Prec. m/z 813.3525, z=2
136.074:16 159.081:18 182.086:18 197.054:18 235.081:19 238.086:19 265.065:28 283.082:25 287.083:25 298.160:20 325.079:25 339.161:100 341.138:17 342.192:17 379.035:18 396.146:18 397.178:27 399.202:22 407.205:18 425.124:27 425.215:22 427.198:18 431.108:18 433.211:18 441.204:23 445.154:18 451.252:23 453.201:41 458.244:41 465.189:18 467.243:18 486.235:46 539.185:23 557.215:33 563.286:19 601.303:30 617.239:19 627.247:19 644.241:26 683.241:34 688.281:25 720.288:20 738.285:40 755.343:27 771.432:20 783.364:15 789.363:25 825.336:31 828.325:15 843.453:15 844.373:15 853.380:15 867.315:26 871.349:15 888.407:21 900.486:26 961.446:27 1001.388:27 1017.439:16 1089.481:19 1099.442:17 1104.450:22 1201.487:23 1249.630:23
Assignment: (-17.03)-QLNFDSISPEDAGSY
Match confidence: 0.90
PTMs: cyclisation to pyroglutamate on the N-terminus
Formula: C71H100N16O28
Explained intensity: 24%
Backbone bonds with an ion: 6 of 14
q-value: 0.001
From protein: B-cell receptor CD22 (CD22, P20273)
Residues: 555-569
Protein's organism: Homo sapiens
Measured neutral mass: 1624.690 Da
Stretches of unproven order: Q1-N3, D5-S6, P9-D11, A12-Y15
Ions assigned: 136.074 (imm. Y), 339.161 (b3), 397.178 (y4), 486.235 (b4), 557.215 (int(PEDAGS)), 688.281 (b6), 720.288 (y7-H2O), 738.285 (y7), 783.364 (b7-H2O), 825.336 (y8), 888.407 (b8)

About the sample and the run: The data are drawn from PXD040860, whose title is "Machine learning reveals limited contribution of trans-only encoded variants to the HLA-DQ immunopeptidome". Species sampled: Homo sapiens. Sample conditions: run type: fraction series; strain: IHW09052; material: HLA-homozygous B lymphoblastoid cells; medium: RPMI with 15% fetal bovine serum and sodium pyruvate; extract: HLA-DQ-bound peptides (SPVL3 antibody affinity eluate); fraction: RP-HPLC fraction 24. No enzymatic digestion preceded the measurement of these peptides. The peptides were measured on TripleTOF 5600.